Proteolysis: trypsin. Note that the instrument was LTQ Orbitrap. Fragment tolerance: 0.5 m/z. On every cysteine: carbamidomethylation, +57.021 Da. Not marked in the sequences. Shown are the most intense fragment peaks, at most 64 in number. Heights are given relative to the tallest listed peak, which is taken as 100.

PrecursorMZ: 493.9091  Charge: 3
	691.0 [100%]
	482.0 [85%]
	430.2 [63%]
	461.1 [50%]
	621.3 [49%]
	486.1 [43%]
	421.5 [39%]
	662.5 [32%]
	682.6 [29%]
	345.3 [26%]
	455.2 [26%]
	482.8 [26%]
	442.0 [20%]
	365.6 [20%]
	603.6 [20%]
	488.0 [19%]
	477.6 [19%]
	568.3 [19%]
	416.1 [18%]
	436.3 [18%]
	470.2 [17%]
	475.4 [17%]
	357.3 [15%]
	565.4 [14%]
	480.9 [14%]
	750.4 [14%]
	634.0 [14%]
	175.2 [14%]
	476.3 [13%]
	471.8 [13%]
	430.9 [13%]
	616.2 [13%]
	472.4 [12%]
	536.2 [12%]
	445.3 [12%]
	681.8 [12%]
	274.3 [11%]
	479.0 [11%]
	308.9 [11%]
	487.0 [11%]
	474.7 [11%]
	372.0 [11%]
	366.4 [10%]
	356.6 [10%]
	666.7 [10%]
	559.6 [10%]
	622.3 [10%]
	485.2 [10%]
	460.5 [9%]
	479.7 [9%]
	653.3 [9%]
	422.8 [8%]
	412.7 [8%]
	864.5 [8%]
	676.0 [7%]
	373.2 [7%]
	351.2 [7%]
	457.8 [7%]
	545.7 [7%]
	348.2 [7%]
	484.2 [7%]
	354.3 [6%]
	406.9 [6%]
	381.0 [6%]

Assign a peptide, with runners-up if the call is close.
VGGHHQNEEFAVR
ID confidence: 99%

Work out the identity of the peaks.
175.2 = y1; 274.3 = y2; 308.9 = b6^2; 345.3 = y3; 351.2 = b4; 365.6 = b7^2; 430.2 = b8^2; 461.1 = y12^3; 470.2 = b5-H2O; 565.4 = y9^2; 568.3 = b10^2; 616.2 = b6; 621.3 = y5; 622.3 = y5+i; 634.0 = y10^2; 653.3 = b12^2 or y11-H2O^2; 662.5 = y11^2; 691.0 = y12^2; 750.4 = y6; 864.5 = y7

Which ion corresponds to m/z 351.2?
The annotation at m/z 351.2 is b4, which stands for the first 4 residues (VGGH), charge 1+.

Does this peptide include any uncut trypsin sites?
No, none.

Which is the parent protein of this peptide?
Histone deacetylase complex subunit SAP18 (Os02g0122000, A3A2K7), residues 50 to 62.

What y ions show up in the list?
y1, y2, y3, y5, y6, y7, y9, y10, y11 and y12.